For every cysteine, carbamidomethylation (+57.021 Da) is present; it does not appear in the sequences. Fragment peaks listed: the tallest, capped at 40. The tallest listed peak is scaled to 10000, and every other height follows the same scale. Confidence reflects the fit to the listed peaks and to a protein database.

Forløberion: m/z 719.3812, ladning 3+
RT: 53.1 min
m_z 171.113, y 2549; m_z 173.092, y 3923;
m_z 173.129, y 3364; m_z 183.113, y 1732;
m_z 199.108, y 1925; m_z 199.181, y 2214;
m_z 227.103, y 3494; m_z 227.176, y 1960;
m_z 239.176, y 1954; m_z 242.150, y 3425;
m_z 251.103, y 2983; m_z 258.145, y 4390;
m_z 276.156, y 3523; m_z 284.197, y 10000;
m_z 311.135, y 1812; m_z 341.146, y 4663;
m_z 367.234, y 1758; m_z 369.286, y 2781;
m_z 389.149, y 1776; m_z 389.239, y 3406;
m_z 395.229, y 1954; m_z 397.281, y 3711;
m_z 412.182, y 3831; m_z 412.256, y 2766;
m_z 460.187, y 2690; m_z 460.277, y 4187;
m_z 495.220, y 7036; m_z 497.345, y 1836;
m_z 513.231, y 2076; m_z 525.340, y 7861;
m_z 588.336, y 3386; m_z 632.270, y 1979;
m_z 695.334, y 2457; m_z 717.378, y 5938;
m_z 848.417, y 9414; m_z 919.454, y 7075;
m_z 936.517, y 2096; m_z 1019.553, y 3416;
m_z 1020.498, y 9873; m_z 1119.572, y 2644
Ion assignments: 171.11 b2+; 173.09 int AT; 199.11 int PE-CO; 199.18 int LL-CO; 227.10 int PE; 227.18 int LL; 242.15 int LQ; 258.15 y2-H2O+; 276.16 y2+; 284.20 b3+; 341.15 int PEN; 369.29 a4+; 389.15 int MEQ; 389.24 y3+; 397.28 b4+; 412.18 int PENA; 412.26 int GLLQ; 460.19 int AMEQ; 460.28 y4+; 497.35 a5+; 513.23 int PENAT; 525.34 b5+; 588.34 y5+; 717.38 y6+; 848.42 y7+; 919.45 y8+; 936.52 b9+; 1019.55 b10-H2O+; 1020.50 y9+; 1119.57 y10+
Match: LGLLQPENATVTAMEQAIEK
Confidence: almost certain
PTMs: none
Elemental formula: C93H158N24O32S
Protein: Carbamoyl phosphate synthase large chain (carB, B6END0)
Location: 684-703
Neutral mass: 2155.122 Da
Stretches of unproven order: L1-G2, P6-A9, E19-K20

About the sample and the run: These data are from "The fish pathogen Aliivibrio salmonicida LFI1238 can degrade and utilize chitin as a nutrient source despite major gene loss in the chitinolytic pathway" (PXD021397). The material is from Aliivibrio salmonicida LFI1238. Digestion protease: trypsin. The measurements used Q Exactive as the mass spectrometer and HCD for fragmentation.